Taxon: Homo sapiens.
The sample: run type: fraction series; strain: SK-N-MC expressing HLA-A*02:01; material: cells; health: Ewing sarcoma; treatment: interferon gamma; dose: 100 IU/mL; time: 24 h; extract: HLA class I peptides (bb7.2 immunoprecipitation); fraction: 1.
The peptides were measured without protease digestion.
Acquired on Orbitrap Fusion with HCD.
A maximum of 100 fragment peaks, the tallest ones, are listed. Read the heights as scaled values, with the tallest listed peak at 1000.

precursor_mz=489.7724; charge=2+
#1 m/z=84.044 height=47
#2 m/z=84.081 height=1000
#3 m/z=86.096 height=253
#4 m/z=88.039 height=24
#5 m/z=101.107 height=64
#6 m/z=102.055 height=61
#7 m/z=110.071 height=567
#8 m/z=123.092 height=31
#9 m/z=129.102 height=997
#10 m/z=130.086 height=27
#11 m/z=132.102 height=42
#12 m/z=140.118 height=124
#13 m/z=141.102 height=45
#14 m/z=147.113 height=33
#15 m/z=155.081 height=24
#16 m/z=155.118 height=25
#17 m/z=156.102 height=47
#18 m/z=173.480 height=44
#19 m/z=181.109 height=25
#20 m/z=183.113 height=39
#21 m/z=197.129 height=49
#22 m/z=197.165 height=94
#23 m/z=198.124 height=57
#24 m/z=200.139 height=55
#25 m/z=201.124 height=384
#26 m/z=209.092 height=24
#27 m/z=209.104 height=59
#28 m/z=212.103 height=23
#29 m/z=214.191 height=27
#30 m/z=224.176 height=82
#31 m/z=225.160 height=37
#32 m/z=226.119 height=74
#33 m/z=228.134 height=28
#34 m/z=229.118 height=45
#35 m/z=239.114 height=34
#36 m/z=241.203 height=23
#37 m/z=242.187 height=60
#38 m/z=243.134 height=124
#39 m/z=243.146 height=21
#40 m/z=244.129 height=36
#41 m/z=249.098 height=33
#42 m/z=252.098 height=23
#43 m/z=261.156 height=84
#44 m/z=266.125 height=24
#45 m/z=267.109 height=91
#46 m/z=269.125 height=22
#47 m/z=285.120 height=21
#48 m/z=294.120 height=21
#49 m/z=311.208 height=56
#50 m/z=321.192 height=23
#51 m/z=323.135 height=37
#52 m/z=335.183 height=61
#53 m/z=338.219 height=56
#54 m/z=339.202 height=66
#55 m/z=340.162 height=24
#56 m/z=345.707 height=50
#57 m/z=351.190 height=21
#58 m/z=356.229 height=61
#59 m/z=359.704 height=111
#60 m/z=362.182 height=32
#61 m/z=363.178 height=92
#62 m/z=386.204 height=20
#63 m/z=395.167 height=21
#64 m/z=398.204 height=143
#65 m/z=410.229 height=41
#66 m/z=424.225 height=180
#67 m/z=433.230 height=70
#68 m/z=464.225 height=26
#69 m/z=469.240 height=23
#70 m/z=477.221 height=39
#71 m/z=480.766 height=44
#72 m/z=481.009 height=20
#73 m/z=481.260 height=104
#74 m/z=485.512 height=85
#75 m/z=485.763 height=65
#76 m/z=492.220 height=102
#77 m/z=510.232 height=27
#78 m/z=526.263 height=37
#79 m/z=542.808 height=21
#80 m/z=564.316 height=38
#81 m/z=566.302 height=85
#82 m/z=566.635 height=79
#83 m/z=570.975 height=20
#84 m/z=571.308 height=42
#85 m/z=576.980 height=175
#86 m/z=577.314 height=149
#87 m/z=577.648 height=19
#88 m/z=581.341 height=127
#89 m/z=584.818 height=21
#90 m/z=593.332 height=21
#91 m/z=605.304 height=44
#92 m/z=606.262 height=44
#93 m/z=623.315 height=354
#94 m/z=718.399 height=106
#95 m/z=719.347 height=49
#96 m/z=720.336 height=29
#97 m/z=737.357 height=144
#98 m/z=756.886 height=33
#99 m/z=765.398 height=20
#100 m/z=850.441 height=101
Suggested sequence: KLNPGAHEL (0.99)
Modifications: none; Explained intensity: 53%; Residues whose order the peaks leave open: none
Labelled peaks: imm(E-H2O) 84.04 | imm(K-NH3) 84.08 | imm(L/I) 86.10 | a1+ 101.11 | imm(E) 102.06 | imm(H) 110.07 | y1+ 132.10 | a2+ 214.19 | b2-H2O+ 224.18 | b2-NH3+ 225.16 | y4-H2O++ 226.12 | b2+ 242.19 | y2-H2O+ 243.13 | int. GAH 266.13 | int. NPG 269.13 | b3-H2O+ 338.22 | b3-NH3+ 339.20 | int. NPGA 340.16 | b7-NH3++ 351.19 | b3+ 356.23 | b7++ 359.70 | int. PGAH 363.18 | int. GAHE 395.17 | y3+ 398.20 | b8++ 424.23 | y4+ 469.24 | p-H2O++ 480.77 | p-NH3++ 481.26 | int. PGAHE 492.22 | y5+ 526.26 | b6-NH3+ 564.32 | b6+ 581.34 | y6-H2O+ 605.30 | y6+ 623.32 | b7+ 718.40 | y7-H2O+ 719.35 | y7-NH3+ 720.34 | y7+ 737.36 | y8+ 850.44